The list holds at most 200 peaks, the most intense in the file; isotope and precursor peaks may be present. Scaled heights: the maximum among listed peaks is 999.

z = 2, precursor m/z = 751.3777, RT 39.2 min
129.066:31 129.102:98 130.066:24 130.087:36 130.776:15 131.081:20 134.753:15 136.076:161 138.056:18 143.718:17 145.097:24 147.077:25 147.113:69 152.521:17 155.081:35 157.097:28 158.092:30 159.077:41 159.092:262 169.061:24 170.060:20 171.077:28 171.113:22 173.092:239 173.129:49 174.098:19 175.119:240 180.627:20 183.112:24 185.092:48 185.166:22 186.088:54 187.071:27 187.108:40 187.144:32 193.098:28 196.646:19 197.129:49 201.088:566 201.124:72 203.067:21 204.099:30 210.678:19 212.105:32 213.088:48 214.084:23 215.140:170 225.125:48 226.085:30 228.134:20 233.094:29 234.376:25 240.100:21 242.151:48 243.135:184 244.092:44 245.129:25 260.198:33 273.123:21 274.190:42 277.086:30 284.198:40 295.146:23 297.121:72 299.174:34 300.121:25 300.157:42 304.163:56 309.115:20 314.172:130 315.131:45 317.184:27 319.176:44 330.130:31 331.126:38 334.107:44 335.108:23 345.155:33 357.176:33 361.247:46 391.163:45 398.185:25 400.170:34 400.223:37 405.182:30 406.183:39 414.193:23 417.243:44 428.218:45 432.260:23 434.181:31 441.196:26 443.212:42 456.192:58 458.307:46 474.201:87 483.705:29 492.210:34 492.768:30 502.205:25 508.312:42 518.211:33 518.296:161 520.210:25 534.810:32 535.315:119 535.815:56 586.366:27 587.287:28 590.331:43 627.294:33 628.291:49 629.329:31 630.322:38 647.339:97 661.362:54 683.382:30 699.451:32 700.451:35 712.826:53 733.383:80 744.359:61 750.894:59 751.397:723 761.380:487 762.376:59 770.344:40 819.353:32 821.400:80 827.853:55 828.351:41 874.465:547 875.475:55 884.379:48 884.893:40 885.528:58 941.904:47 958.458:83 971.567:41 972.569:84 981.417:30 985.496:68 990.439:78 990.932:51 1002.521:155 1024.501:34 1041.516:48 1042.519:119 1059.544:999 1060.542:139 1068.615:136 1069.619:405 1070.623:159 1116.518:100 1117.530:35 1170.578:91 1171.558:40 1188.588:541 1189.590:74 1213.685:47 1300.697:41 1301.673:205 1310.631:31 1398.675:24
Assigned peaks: {"158.092": "y1-NH3", "159.077": "internal EG-CO", "169.061": "internal EG-H2O", "173.092": "a2", "174.098": "a2 13C", "175.119": "y1", "186.088": "internal GQ", "187.071": "internal EG", "187.144": "internal TL-CO", "197.129": "internal TL-H2O", "201.088": "b2", "215.140": "internal TL", "225.125": "internal EL-H2O", "226.085": "internal NE-H2O", "228.134": "internal LN", "242.151": "internal QL", "243.135": "internal EL", "244.092": "internal NE", "297.121": "internal EGQ-H2O", "299.174": "internal GQL", "300.157": "internal LEG", "304.163": "y2", "314.172": "b3", "315.131": "internal EGQ", "357.176": "internal LNE", "400.223": "y3-NH3", "417.243": "y3", "428.218": "internal LEGQ", "443.212": "b4", "518.296": "y4", "628.291": "b6", "629.329": "y5-H2O", "647.339": "y5", "744.359": "y6-NH3", "761.380": "y6", "762.376": "y6 13C", "874.465": "y7", "875.475": "y7 13C", "985.496": "y8-NH3", "1002.521": "y8", "1042.519": "y9-NH3", "1059.544": "y9", "1060.542": "y9 13C", "1170.578": "y10-H2O", "1171.558": "y10-NH3", "1188.588": "y10", "1189.590": "y10 13C", "1301.673": "y11"}
Possible sequences:
- AELEGQLNETLER 99%
Mods: none; Mass error: -0.8 ppm; Bond coverage: 11 of 12; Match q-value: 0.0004; Stretches of unproven order: A1-E2

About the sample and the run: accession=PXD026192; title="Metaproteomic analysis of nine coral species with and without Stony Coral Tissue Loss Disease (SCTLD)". Experimental condition: organism: Pseudodiploria strigosa; material: coral nubbin (tissue with skeleton). Digest: trypsin. Measured on Orbitrap Fusion Lumos.